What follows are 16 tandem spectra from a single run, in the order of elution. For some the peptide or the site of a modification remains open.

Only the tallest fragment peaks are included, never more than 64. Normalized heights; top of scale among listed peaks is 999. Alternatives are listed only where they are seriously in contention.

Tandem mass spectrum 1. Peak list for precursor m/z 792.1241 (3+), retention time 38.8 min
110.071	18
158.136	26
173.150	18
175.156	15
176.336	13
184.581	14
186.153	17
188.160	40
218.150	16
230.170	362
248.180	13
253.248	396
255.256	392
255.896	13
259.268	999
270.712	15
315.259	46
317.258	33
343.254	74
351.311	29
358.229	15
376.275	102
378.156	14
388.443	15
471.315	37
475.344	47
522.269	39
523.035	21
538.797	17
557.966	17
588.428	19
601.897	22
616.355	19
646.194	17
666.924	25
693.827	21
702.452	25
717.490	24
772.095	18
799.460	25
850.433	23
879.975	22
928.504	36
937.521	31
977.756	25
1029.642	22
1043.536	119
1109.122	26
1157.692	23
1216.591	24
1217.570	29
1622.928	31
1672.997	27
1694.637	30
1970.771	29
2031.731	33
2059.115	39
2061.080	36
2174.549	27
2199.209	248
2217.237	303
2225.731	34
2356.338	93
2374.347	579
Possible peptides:
  (tmt)-LQGRN(deam)EDEEK(tmt)GAIVK(tmt) (prob. 85%)
  none of these (prob. 15%)
Peaks accounted for:
ion	m/z
y1	376.275
y2	475.344
y3	588.428
y7 2+	601.897
b1	343.254
b2	471.315
b5	799.460
b6	928.504
b7	1043.536
b7 2+	522.269
a1	315.259
precursor	2374.347
cleaved tag	230.170

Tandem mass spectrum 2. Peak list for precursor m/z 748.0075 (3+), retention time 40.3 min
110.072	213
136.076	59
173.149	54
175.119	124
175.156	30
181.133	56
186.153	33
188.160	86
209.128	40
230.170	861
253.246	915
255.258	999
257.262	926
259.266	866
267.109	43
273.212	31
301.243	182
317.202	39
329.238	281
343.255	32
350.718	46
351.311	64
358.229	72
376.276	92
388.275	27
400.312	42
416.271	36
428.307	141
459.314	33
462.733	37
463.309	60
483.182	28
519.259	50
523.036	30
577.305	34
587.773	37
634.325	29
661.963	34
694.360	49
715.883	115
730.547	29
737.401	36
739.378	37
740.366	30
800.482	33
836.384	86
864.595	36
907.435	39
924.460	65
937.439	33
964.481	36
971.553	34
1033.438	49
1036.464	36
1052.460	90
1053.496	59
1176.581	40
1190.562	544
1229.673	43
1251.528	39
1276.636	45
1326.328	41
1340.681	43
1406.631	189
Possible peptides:
  [+229.1629]-VVC[+45.9877]GSN[+0.9840]TDHEC[+45.9877]ENK[+229.1629]R (prob. 90%)
Peaks accounted for:
ion	m/z
y1	175.119
y5	924.460
y5 2+	462.733
y6	1053.496
y7	1190.562
y9	1406.631
b1	329.238
b2	428.307
b3	577.305
b4	634.325
b6	836.384
b7	937.439
b8	1052.460
y5-NH3	907.435
a1	301.243
a2	400.312
int(TDHE)	483.182
immonium H	110.072
cleaved tag	230.170

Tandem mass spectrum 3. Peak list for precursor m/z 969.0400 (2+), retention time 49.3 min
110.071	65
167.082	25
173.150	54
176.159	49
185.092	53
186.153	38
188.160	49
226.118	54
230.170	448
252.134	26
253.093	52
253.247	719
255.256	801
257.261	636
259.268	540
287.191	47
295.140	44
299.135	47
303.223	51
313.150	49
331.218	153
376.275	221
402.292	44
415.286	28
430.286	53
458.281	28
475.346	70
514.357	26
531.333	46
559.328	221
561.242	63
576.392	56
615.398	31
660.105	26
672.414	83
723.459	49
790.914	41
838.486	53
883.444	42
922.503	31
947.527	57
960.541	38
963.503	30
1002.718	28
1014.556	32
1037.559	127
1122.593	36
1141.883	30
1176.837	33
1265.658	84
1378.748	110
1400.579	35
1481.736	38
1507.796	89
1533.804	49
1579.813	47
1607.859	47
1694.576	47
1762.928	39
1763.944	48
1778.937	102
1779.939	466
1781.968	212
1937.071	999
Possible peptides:
  (tmt)-TVEIVEGNGGPGTVK(tmt) plus a sodium ion in place of a proton (+21.982 Da), site not determined (prob. 90%)
Peaks accounted for:
ion	m/z
y1	376.275
y2	475.346
y3	576.392
y11	1265.658
y12	1378.748
y13	1507.796
b1	331.218
b2	430.286
b3	559.328
b4	672.414
b6	922.503
y4-H2O	615.398
a1	303.223
a2	402.292
a3	531.333
precursor	1937.071
cleaved tag	230.170

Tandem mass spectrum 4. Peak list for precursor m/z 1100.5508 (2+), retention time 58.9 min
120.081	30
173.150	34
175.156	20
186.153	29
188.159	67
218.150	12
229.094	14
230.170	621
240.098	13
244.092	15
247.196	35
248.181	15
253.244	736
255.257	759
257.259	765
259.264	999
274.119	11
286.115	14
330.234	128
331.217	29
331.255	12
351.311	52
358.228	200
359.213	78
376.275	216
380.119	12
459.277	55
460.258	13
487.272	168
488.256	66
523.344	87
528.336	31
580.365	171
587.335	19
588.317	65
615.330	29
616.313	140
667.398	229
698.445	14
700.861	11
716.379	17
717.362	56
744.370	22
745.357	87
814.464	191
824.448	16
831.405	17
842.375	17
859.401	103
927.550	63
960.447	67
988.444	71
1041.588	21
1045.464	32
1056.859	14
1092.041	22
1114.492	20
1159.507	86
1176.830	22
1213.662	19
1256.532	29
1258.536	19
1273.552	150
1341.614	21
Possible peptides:
  (tmt)-QEQ(deam)ENEGNNIFSGFK(tmt) (prob. 60%)
  (tmt)-Q(deam)EQENEGNNIFSGFK(tmt) (prob. 20%)
  (tmt)-QEQEN(deam)EGNNIFSGFK(tmt) (prob. 15%)
These differ only in where the modification sits.
Peaks accounted for, assuming the first:
ion	m/z
y1	376.275
y2	523.344
y3	580.365
y4	667.398
y5	814.464
y6	927.550
y7	1041.588
b1	358.228
b2	487.272
b3	616.313
b4	745.357
b5	859.401
b6	988.444
b7	1045.464
b8	1159.507
b9	1273.552
b5-NH3	842.375
b9-NH3	1256.532
a1	330.234
a2	459.277
a3	588.317
a4	717.362
a5	831.405
a6	960.447
precursor-NH3 2+	1092.041
int(GNN)	286.115
immonium F	120.081
cleaved tag	230.170

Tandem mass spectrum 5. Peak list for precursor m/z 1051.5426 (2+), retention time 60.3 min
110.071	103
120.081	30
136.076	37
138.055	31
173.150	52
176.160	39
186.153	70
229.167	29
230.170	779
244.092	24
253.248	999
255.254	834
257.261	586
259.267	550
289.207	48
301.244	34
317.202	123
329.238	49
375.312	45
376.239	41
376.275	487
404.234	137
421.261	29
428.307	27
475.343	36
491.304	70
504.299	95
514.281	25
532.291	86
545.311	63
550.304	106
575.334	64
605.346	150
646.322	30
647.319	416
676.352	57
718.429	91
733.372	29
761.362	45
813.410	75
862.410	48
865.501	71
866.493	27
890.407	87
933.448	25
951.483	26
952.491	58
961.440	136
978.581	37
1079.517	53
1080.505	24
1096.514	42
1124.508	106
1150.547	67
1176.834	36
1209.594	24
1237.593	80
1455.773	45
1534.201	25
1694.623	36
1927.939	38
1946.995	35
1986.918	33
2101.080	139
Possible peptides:
  (tmt)-SSQN(deam)NEAYLFINDK(tmt) (prob. 99%)
Peaks accounted for:
ion	m/z
y1	376.275
y2	491.304
y3	605.346
y4	718.429
y5	865.501
y6	978.581
y10	1455.773
b1	317.202
b2	404.234
b3	532.291
b4	647.319
b5	761.362
b6	890.407
b7	961.440
b8	1124.508
b9	1237.593
b3-H2O	514.281
a1	289.207
a2	376.239
a3	504.299
a5	733.372
a6	862.410
a7	933.448
a8	1096.514
a9	1209.594
immonium F	120.081
immonium Y	136.076
cleaved tag	230.170

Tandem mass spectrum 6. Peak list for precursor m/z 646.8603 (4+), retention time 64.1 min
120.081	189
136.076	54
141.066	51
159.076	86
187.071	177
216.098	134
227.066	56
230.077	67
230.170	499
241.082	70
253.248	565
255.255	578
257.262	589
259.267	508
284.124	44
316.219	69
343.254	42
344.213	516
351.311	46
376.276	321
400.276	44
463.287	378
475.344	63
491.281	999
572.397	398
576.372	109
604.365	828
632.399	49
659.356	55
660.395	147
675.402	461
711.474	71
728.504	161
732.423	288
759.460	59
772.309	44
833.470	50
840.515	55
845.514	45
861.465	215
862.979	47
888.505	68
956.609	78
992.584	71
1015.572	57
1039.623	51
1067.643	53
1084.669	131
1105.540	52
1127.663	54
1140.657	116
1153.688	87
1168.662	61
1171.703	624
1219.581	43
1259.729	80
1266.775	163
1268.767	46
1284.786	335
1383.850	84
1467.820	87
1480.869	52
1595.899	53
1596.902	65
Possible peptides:
  (tmt)-NFLAGEEDNVISQVQ(-nh3)RPVK(tmt) (prob. 35%)
  (tmt)-NFLAGEEDNVISQ(-nh3)VQRPVK(tmt) (prob. 35%)
  none of these (prob. 30%)
These differ only in where the modification sits.
Peaks accounted for, assuming the first:
ion	m/z
y1	376.276
y2	475.344
y3	572.397
y4	728.504
y8	1153.688
y9	1266.775
b1	344.213
b2	491.281
b3	604.365
b4	675.402
b5	732.423
b6	861.465
b8	1105.540
b9	1219.581
y4-NH3	711.474
a1	316.219
a2	463.287
a3	576.372
a6	833.470
int(GE-CO)	159.076
int(GE)	187.071
int(SQ)	216.098
int(DN)	230.077
immonium F	120.081
cleaved tag	230.170

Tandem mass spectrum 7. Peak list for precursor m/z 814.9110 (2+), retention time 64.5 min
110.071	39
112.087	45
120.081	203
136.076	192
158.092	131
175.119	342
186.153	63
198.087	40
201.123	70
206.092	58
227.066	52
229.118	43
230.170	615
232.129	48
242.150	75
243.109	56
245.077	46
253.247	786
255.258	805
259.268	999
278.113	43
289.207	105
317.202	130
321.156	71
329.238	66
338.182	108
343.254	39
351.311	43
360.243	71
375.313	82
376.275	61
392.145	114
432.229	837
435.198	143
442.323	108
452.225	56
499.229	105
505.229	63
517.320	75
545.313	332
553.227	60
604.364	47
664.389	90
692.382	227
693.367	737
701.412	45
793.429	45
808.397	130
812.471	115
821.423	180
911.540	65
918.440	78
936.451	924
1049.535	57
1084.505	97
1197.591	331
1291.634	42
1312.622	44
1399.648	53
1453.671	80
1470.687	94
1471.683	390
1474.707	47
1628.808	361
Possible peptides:
  (tmt)-SDLFEN(deam)LQNYR (prob. 99%)
Peaks accounted for:
ion	m/z
y1	175.119
y2	338.182
y3	452.225
y5	693.367
y6	808.397
y8	1084.505
y9	1197.591
y10	1312.622
b1	317.202
b2	432.229
b3	545.313
b4	692.382
b5	821.423
b6	936.451
b7	1049.535
b9	1291.634
y1-NH3	158.092
y2-NH3	321.156
y3-NH3	435.198
b6-H2O	918.440
a1	289.207
a3	517.320
a4	664.389
a5	793.429
precursor	1628.808
int(DL-CO)	201.123
int(EN(deam)-H2O)	227.066
int(DL)	229.118
int(LQ)	242.150
int(QN)	243.109
int(EN(deam))	245.077
int(NY)	278.113
int(FEN(deam))	392.145
int(DLFE)	505.229
immonium R-NH3	112.087
immonium F	120.081
immonium Y	136.076
cleaved tag	230.170

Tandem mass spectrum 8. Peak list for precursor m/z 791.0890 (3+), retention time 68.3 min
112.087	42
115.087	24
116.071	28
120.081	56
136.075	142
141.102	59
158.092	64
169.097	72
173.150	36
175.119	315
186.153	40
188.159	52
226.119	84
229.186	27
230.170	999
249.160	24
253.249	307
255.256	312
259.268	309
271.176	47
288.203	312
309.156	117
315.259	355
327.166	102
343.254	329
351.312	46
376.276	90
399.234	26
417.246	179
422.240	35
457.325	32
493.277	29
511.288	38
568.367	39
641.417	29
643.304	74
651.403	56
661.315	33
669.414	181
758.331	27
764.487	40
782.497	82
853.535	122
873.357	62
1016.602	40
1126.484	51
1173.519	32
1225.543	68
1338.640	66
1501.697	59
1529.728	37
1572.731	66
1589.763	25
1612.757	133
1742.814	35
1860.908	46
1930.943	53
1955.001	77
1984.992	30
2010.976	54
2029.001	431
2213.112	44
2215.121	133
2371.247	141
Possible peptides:
  (tmt)-LPAGTIAYLVNRDD(-h2o)EDELR (prob. 60%)
  (tmt)-LPAGTIAYLVNRD(-h2o)DEDELR (prob. 15%)
  (tmt)-LPAGTIAYLVNRDDED(-h2o)ELR (prob. 10%)
  none of these (prob. 15%)
These differ only in where the modification sits.
Peaks accounted for, assuming the first:
ion	m/z
y1	175.119
y2	288.203
y3	417.246
y5	661.315
y6	758.331
y7	873.357
y13	1589.763
y16	1860.908
y18	2029.001
b1	343.254
b4	568.367
b5	669.414
b6	782.497
b7	853.535
b8	1016.602
b16	1955.001
y1-NH3	158.092
y2-NH3	271.176
y3-H2O	399.234
y5-H2O	643.304
y9-NH3	1126.484
y10-NH3	1225.543
y11-NH3	1338.640
y12-NH3	1501.697
y13-NH3	1572.731
y18-H2O	2010.976
b5-H2O	651.403
b6-H2O	764.487
a1	315.259
a5	641.417
precursor	2371.247
int(PA-CO)	141.102
int(PA)	169.097
int(PAG)	226.119
int(PAGT)	327.166
int(PAGTIA)	511.288
immonium R-NH3	112.087
immonium Y	136.075
cleaved tag	230.170

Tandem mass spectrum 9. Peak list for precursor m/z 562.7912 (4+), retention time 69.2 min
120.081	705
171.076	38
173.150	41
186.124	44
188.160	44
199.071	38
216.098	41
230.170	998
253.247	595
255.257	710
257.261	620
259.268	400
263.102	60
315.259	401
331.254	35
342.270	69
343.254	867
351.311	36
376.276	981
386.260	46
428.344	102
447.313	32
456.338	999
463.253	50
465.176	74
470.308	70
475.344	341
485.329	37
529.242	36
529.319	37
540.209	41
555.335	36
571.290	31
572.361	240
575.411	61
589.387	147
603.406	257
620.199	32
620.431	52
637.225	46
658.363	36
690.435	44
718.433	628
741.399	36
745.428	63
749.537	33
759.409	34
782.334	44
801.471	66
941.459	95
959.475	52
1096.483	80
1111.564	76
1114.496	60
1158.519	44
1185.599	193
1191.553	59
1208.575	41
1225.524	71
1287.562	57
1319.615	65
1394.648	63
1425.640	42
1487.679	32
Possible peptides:
  (tmt)-ILFDTEDGEISATNVK(tmt) plus a calcium ion in place of two protons (+37.947 Da), site not determined (prob. 90%)
Peaks accounted for:
ion	m/z
y1	376.276
y2	475.344
y3	589.387
y4	690.435
b1	343.254
b2	456.338
b3	603.406
b4	718.433
b8	1158.519
b9	1287.562
b11	1487.679
y3-NH3	572.361
b5-H2O	801.471
a1	315.259
a2	428.344
a3	575.411
int(TN)	216.098
int(FD)	263.102
immonium F	120.081
cleaved tag	230.170

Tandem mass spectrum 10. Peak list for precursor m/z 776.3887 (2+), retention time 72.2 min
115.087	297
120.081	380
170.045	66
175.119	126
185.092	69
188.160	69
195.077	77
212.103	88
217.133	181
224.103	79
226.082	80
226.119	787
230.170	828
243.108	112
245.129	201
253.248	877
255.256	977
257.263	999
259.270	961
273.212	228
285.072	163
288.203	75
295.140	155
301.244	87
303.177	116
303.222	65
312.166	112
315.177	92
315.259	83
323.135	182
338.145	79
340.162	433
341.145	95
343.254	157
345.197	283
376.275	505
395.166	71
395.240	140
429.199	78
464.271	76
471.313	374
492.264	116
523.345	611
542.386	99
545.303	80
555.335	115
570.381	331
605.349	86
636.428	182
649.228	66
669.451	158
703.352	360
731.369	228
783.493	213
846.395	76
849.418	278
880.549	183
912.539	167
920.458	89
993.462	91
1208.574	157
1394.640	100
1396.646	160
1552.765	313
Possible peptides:
  (tmt)-DFLEDAFNVN(-nh3)R (prob. 20%)
  (tmt)-DFLEDAFN(-nh3)VNR (prob. 20%)
  none of these (prob. 60%)
These differ only in where the modification sits.
Peaks accounted for, assuming the first:
ion	m/z
y1	175.119
y6	703.352
b1	345.197
b2	492.264
b3	605.349
b5	849.418
b6	920.458
a2	464.271
immonium F	120.081
cleaved tag	230.170

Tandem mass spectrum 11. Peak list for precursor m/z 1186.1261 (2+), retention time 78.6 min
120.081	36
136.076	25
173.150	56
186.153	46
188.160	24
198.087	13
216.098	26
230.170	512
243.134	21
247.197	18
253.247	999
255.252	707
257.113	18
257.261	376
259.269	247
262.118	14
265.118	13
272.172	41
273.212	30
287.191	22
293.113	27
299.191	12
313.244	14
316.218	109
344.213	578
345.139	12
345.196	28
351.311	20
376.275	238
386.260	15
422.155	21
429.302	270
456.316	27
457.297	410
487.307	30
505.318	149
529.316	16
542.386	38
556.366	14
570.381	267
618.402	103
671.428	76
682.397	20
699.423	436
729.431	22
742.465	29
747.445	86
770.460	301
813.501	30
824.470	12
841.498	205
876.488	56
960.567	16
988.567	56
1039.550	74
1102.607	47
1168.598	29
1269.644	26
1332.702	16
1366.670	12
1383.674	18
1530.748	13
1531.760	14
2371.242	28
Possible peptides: no confident match

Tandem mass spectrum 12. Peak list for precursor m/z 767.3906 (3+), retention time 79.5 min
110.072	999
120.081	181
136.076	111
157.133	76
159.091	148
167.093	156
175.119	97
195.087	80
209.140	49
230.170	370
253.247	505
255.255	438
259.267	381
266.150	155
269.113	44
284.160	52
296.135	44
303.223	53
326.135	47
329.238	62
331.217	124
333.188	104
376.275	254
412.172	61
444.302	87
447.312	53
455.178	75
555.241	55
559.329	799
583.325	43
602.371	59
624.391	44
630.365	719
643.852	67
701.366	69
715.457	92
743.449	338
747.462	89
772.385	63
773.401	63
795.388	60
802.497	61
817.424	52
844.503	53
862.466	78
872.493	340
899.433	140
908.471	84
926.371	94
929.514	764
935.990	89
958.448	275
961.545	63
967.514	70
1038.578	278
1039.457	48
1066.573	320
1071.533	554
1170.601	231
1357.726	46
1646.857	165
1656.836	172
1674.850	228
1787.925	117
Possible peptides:
  (tmt)-TLDAIEGHVLGESTLM(ox)AIY with a sodium ion in place of a proton (+21.982 Da); the site is not settled (prob. 90%)
Peaks accounted for:
ion	m/z
b1	331.217
b2	444.302
b3	559.329
b4	630.365
b5	743.449
b6	872.493
b7	929.514
b8	1066.573
b9 2+	583.325
b14	1674.850
b15	1787.925
y9-CH4SO	958.448
y10-CH4SO	1071.533
y11-CH4SO	1170.601
b14-H2O	1656.836
a1	303.223
a4	602.371
a5	715.457
a6	844.503
a8	1038.578
a14	1646.857
int(GH-CO)	167.093
int(GH)	195.087
immonium H	110.072
immonium Y	136.076
cleaved tag	230.170

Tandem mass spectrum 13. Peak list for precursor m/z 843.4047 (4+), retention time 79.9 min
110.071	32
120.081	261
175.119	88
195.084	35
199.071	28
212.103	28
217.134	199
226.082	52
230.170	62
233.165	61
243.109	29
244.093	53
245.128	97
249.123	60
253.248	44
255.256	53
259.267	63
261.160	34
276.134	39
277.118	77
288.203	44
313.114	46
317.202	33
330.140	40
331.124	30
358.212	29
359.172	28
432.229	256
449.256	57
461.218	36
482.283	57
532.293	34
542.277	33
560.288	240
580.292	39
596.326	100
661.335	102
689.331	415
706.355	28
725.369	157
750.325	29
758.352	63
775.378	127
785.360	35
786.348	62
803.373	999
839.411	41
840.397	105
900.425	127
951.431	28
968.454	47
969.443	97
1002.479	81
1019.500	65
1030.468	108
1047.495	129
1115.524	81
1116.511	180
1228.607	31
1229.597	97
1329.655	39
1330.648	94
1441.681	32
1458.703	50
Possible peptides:
  (tmt)-SDQENPFIFESNQFQTLFEN(deam)ENGHIR (prob. 75%)
  (tmt)-SDQENPFIFESNQFQTLFENENGHIR isolated at M+1 (prob. 10%)
  (tmt)-SDQENPFIFESNQFQ(deam)TLFENENGHIR (prob. 10%)
Peaks accounted for, assuming the first:
ion	m/z
y1	175.119
y2	288.203
y4	482.283
y5	596.326
y6	725.369
y7	840.397
y8	969.443
y9	1116.511
y10	1229.597
y11	1330.648
y12	1458.703
b1	317.202
b2	432.229
b3	560.288
b4	689.331
b5	803.373
b6	900.425
b7	1047.495
y8-H2O	951.431
y12-NH3	1441.681
b3-H2O	542.277
b5-H2O	785.360
b5-NH3	786.348
b7-NH3	1030.468
a3	532.293
a4	661.335
a5	775.378
a7	1019.500
int(NP)	212.103
int(PF-CO)	217.134
int(FI-CO)	233.165
int(NQ)	243.109
int(DQ)	244.093
int(PF)	245.128
int(FE-CO)	249.123
int(FI)	261.160
int(QF)	276.134
int(FE)	277.118
int(ESN-H2O)	313.114
int(SNQ)	330.140
int(ESN)	331.124
int(PFI)	358.212
int(NPF)	359.172
immonium H	110.071
immonium F	120.081
cleaved tag	230.170

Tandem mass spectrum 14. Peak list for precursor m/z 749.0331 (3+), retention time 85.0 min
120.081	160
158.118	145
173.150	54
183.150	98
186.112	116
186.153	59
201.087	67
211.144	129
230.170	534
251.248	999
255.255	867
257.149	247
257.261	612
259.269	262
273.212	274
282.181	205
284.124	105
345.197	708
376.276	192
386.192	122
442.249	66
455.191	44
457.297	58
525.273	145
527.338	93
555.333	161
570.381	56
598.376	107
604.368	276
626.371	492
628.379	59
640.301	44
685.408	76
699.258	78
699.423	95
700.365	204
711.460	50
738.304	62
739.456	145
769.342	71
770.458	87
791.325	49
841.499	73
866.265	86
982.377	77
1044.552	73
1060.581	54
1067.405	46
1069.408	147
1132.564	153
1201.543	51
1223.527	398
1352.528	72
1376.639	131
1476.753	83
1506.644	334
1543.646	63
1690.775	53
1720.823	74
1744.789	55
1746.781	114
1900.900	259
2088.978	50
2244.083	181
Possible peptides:
  (tmt)-DPLAIPADLGFDEDC(mmts)K(tmt), carrying a sodium ion in place of a proton (+21.982 Da) at an undetermined site (prob. 40%)
  none of these (prob. 60%)
Peaks accounted for:
ion	m/z
y1	376.276
y2	525.273
y3	640.301
y4	769.342
y8	1223.527
y11	1506.644
y13	1690.775
y15	1900.900
b1	345.197
b2	442.249
b3	555.333
b4	626.371
b5	739.456
b12	1476.753
b14	1720.823
a3	527.338
a4	598.376
a5	711.460
int(PLA)	282.181
int(PAD)	284.124
int(LGFD[+21.9819])	455.191
immonium F	120.081
cleaved tag	230.170

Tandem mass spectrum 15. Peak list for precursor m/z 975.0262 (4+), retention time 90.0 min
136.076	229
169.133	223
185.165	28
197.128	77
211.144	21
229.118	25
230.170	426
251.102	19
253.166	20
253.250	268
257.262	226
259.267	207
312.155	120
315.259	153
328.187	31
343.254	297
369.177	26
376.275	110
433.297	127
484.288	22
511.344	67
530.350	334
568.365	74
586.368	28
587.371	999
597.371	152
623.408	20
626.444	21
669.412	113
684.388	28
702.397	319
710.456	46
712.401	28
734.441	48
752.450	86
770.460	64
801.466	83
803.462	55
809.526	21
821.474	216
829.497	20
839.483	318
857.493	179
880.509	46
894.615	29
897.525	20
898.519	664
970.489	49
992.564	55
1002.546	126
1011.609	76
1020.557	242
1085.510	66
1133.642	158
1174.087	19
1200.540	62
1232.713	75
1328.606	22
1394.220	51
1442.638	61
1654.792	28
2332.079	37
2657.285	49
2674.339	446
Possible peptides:
  (tmt)-LPAGTTSYLVNQDDEEDLRLVDLVIPVN(deam)GPGK(tmt) (prob. 99%)
Peaks accounted for:
ion	m/z
y1	376.275
y2	433.297
y3	530.350
y4	587.371
y5	702.397
y6	801.466
y7	898.519
y8	1011.609
b1	343.254
b3	511.344
b4	568.365
b5	669.412
b6	770.460
b7	857.493
b8	1020.557
b9	1133.642
b10	1232.713
b19 2+	1174.087
b22	2674.339
b23 2+	1394.220
b6-H2O	752.450
b7-H2O	839.483
b8-H2O	1002.546
a1	315.259
a7	829.497
a8	992.564
int(PV-CO)	169.133
int(PV)	197.128
int(IP)	211.144
int(DL)	229.118
int(SY)	251.102
int(PVN(deam))	312.155
int(LVD)	328.187
int(PVN(deam)G)	369.177
int(RLVD)	484.288
immonium Y	136.076
cleaved tag	230.170

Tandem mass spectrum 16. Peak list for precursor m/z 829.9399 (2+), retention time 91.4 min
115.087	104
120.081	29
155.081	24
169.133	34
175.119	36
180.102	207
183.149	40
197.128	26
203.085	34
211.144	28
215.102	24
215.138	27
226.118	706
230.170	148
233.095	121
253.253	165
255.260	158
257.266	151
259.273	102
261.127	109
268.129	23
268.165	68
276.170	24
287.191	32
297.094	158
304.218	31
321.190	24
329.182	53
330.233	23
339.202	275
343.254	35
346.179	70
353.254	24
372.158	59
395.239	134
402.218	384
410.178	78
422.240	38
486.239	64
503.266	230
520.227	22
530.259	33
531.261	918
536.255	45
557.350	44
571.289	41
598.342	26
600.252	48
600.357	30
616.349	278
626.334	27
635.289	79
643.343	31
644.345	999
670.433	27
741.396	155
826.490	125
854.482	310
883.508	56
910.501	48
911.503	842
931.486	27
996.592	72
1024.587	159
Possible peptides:
  (tmt)-GDELPLGIPQLM(ox)M (prob. 95%)
  (tmt)-GDELPLGIPQLMM(ox) (prob. 5%)
These differ only in where the modification sits.
Peaks accounted for, assuming the first:
ion	m/z
y2	297.094
y3	410.178
y5	635.289
b1	287.191
b2	402.218
b3	531.261
b4	644.345
b5	741.396
b6	854.482
b7	911.503
b8	1024.587
y2-CH4SO	233.095
y3-CH4SO	346.179
y4-H2O	520.227
y5-CH4SO	571.289
b4-H2O	626.334
a3	503.266
a4	616.349
a6	826.490
a7	883.508
a8	996.592
int(LP-CO)	183.149
int(LP)	211.144
int(PQ)	226.118
int(LM(ox))	261.127
int(PLG)	268.165
int(IPQ)	339.202
int(PQLM(ox))	486.239
cleaved tag	230.170

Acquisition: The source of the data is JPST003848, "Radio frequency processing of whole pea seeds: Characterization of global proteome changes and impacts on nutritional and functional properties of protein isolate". Derived from Lathyrus oleraceus subsp. oleraceus. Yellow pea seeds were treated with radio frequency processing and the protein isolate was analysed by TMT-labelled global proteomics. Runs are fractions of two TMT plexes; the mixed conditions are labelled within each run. Digestion: trypsin. Run on Q Exactive.